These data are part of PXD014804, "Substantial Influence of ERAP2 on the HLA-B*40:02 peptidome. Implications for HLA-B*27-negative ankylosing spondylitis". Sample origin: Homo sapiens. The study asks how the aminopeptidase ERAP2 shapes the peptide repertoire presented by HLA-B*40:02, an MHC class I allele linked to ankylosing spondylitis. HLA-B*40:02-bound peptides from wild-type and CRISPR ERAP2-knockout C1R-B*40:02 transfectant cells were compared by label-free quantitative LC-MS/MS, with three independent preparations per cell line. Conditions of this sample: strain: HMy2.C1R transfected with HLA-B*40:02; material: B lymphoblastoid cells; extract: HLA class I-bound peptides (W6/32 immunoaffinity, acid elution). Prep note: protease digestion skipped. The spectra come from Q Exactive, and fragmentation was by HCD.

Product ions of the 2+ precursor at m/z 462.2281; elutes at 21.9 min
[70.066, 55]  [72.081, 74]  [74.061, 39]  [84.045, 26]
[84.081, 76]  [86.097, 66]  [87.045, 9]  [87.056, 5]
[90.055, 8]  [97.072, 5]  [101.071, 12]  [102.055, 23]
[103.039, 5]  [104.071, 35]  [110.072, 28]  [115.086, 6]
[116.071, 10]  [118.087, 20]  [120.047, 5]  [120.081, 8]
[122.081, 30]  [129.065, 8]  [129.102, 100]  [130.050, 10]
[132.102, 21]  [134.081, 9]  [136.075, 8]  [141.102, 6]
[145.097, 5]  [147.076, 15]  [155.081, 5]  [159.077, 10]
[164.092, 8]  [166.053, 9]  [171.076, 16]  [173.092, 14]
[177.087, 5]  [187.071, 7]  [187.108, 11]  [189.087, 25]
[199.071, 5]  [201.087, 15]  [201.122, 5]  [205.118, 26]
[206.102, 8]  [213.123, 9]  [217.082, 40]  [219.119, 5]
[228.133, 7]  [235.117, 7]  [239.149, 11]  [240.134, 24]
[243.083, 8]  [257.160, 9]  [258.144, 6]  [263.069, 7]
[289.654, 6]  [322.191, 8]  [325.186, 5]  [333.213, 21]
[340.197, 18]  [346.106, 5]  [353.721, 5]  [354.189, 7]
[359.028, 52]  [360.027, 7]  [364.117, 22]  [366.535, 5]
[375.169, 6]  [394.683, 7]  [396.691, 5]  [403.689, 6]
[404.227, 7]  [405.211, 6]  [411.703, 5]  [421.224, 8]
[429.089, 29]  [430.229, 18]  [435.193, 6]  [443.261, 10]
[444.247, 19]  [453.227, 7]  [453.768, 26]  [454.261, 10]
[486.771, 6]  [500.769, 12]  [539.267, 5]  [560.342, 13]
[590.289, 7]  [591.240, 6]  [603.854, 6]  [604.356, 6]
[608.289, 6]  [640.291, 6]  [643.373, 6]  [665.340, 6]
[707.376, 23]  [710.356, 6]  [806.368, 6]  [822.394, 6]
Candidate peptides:
* TDM[Oxidation]VQKSV	very high
Elemental formula: C37H66N10O15S
Intensity explained: 37%
Backbone bonds with an ion: 6 of 7
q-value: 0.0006
Protein: Clathrin interactor 1 (CLINT1, Q14677)
Location: 462-469
Taxon: Homo sapiens
Measured neutral mass: 922.442 Da
Fragment matches: 72.081 is imm V; 74.061 is a1+; 84.045 is imm Q-NH3; 84.081 is imm K-NH3; 101.071 is imm Q; 118.087 is y1+; 187.108 is y2-H2O+; 189.087 is a2+; 199.071 is b2-H2O+; 205.118 is y2+; 217.082 is b2+; 322.191 is y6-CH4SO++; 333.213 is y3+; 346.106 is b3-H2O+; 354.189 is y6++; 364.117 is b3+; 375.169 is internal-M[Oxidation]VQ; 394.683 is b7-H2O++; 403.689 is b7++; 411.703 is y7++; 430.229 is precursor-CH4SO++; 443.261 is y4-H2O+; 444.247 is y4-NH3+; 453.227 is precursor-H2O++; 560.342 is y5+; 591.240 is b5+; 643.373 is y6-CH4SO+; 707.376 is y6+; 806.368 is b7+; 822.394 is y7+